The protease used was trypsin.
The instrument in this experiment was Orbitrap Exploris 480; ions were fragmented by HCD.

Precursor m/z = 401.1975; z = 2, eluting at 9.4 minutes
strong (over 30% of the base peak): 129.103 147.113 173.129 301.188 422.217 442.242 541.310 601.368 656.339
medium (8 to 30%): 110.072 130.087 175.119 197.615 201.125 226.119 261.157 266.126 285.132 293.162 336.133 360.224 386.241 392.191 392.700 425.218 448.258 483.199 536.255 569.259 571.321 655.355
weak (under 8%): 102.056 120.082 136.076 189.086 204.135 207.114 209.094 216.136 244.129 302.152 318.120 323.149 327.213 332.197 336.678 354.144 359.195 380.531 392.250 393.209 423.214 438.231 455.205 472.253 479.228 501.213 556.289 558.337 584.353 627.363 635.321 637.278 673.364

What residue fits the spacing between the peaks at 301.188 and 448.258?
Measured gap 147.070 versus residue mass 147.068: a match to phenylalanine (F).

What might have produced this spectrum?
ESHFPGK (90%)

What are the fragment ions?
129.10 y1-H2O | 147.11 y1 | 301.19 y3 | 130.09 y1-NH3 | 110.07 Imm-H | 392.19 parent-H2O²⁺ | 483.20 b4-H2O | 336.13 b3-H2O | 293.16 y5²⁺ | 448.26 y4 | 204.14 y2 | 637.28 b6-H2O | 354.14 b3 | 501.21 b4 | 120.08 Imm-F | 336.68 y6²⁺ | 102.06 a1 | 189.09 a2 | 302.15 int(FPG)

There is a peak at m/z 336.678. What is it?
Peak m/z 336.678 -> y6²⁺: the last 6 residues (SHFPGK), charge 2+.